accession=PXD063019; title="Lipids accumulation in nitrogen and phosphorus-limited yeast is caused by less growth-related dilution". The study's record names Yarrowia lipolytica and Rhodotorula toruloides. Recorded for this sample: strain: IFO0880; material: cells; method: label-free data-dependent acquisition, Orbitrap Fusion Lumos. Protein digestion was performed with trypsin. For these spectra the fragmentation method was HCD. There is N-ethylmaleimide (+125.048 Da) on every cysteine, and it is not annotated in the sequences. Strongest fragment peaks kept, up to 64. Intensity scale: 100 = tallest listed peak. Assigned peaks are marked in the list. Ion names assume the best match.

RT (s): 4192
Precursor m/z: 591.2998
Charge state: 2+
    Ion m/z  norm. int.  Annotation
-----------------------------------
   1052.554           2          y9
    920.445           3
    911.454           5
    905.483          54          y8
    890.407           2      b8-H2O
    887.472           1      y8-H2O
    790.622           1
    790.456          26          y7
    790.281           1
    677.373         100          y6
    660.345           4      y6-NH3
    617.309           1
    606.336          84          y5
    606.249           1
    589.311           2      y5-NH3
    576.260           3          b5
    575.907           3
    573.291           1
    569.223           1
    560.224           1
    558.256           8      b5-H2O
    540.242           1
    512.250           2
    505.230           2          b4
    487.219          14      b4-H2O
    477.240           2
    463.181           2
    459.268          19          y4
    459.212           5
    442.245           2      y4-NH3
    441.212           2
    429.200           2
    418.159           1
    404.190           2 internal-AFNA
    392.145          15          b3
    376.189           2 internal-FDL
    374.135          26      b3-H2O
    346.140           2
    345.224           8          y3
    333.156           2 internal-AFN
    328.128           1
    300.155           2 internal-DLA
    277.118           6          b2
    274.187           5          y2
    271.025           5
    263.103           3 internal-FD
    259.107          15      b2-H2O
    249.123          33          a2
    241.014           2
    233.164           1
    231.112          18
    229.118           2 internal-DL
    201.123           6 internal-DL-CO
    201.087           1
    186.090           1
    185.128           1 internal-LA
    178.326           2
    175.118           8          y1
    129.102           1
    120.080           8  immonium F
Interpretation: EFDLAFNAVR - 99%
Modifications: none
Elemental formula: C54H80N14O16
Mass error: -2.2 ppm
Backbone bonds with an ion: 9 of 9
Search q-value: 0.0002
Order taken from the database: none